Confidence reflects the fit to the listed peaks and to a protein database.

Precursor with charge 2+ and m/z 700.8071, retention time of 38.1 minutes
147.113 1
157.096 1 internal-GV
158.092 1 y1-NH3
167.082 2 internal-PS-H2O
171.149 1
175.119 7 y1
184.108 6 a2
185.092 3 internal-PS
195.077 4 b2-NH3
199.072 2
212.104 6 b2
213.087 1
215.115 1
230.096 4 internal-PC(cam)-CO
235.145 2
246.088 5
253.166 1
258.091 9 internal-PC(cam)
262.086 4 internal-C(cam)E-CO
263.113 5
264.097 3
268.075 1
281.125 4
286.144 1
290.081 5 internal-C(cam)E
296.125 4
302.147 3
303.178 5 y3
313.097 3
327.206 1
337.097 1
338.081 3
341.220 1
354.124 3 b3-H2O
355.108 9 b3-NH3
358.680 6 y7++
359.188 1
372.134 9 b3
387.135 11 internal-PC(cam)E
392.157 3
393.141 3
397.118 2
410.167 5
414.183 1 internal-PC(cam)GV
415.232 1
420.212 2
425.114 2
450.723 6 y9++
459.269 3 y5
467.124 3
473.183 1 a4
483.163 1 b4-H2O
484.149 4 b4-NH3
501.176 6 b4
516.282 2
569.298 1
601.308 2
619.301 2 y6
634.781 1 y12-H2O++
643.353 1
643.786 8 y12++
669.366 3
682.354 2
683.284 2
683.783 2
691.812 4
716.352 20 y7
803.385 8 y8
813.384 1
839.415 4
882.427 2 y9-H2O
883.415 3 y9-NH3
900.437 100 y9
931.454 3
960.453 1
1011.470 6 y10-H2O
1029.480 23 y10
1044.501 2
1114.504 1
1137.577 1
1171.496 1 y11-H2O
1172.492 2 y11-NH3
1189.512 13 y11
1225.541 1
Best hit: NPC(cam)EPSPC(cam)GVGAR, 99%
Mods: carbamidomethylation on C3 and carbamidomethylation on C8
Chemical formula: C55H89N19O20S2
Calculated mass: 1399.5973 Da
Precursor error: +1.7 ppm
Matched intensity: 75%
Cleavages seen: 10 of 12
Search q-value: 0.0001
Organism: Bombyx mori

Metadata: The sample was sourced from Bombyx mori. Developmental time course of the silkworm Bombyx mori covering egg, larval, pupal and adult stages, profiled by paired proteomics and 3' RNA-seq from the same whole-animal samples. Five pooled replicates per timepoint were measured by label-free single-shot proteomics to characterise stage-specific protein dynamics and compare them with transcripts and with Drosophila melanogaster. Conditions of this sample: material: whole animal; time: pupa, day 3 post-pupation; stage: pupa. Protease: trypsin. For these measurements the instrument was Orbitrap Exploris 480 and fragmentation was done by HCD.